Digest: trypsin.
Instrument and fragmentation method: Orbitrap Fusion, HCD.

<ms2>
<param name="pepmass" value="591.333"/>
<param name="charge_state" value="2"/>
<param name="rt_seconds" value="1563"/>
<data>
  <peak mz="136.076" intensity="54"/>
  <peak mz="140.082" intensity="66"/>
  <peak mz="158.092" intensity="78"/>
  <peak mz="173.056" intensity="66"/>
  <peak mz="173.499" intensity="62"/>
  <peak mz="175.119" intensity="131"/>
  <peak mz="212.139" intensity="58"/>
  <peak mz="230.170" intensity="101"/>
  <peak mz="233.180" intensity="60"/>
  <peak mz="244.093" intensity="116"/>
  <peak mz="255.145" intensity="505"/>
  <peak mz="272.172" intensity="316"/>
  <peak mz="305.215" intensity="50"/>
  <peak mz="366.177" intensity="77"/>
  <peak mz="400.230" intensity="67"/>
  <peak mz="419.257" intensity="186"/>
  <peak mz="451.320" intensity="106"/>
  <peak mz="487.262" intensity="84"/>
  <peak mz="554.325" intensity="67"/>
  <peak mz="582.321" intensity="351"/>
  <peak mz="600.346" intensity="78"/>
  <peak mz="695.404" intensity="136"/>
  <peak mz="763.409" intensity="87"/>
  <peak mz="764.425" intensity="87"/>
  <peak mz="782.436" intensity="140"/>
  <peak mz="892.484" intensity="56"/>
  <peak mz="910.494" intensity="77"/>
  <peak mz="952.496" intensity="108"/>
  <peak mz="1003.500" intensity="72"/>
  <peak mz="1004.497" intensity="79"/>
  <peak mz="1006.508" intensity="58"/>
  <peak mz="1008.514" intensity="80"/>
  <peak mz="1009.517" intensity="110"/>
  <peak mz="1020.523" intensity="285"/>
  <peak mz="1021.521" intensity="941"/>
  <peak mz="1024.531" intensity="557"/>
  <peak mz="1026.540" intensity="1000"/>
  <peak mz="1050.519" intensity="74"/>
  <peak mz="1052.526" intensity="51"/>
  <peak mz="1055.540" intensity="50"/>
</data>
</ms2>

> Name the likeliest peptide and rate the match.
1) (tmtpro)-NYLSQPR | almost certain

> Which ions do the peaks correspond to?
255.145 (y2-NH3); 582.321 (b2); 272.172 (y2); 419.257 (b1); 782.436 (b4); 695.404 (b3); 175.119 (y1); 764.425 (b4-H2O); 763.409 (y6); 487.262 (y4); 158.092 (y1-NH3); 600.346 (y5); 910.494 (b5); 400.230 (y3); 554.325 (a2); 892.484 (b5-H2O); 136.076 (imm Y); 305.215 (tag ion)

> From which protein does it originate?
V-type proton ATPase subunit B, brain isoform (Atp6v1b2, P62815), residues 38 to 44.

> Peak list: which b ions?
b1, b2, b3, b4 and b5.

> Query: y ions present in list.
y1, y2, y3, y4, y5 and y6.